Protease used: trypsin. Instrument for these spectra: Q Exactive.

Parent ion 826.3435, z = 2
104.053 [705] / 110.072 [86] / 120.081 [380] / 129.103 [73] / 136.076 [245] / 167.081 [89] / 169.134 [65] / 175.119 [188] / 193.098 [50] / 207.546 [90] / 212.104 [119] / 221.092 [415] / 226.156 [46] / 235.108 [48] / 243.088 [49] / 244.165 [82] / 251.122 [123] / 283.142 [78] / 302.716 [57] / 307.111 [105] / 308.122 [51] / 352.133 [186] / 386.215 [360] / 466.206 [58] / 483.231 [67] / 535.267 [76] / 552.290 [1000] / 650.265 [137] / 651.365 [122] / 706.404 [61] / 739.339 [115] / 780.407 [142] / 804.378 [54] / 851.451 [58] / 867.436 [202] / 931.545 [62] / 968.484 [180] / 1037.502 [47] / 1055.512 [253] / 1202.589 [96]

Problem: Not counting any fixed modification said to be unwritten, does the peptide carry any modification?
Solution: Yes, it carries phosphorylation on S11.

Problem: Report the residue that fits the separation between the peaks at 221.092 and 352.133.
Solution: The difference is 131.041, which corresponds to methionine (M), residue mass 131.040.

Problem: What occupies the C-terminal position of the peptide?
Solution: The residue is arginine (R).

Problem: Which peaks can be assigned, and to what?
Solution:
- y1 +R, 175.119
- y3 +PN, 386.215
- y5 +PS(+79.97), 650.265
- b2 +YG, 221.092
- b3 +M, 352.133
- y5-H3PO4, 552.290
- y7-H3PO4, 780.407
- y8-H3PO4, 867.436
- y9-H3PO4, 968.484
- y10-H3PO4, 1055.512
- y11-H3PO4, 1202.589
- a2, 193.098
- int(PN), 212.104
- int(FS), 235.108
- M immonium, 104.053
- F immonium, 120.081
- Y immonium, 136.076

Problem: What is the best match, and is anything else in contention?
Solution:
1) YGMFSTSEVPS(+79.97)PNR	99%

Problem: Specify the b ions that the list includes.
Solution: b2 and b3.

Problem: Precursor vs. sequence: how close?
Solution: The calculated value is m/z 826.3447, and the resulting error is -1.5 ppm.